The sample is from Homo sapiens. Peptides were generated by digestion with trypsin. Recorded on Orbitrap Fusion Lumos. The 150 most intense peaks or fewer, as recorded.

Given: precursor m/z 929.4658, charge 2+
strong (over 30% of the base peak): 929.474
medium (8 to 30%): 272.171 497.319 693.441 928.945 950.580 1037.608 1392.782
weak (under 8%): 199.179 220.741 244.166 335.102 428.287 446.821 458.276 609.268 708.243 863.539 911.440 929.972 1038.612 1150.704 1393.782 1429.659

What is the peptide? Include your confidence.
#1 SC(+57.02)SMNQLSSGIPVPKPR - very strong

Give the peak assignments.
272.17 is y2 | 335.10 is b3 | 497.32 is y4 | 693.44 is y6 | 708.24 is b6 | 863.54 is y8 | 929.47 is parent++ | 929.97 is parent++ 13C | 950.58 is y9 | 1037.61 is y10 | 1038.61 is y10 13C | 1150.70 is y11 | 1392.78 is y13 | 1393.78 is y13 13C

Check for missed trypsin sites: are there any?
None were missed.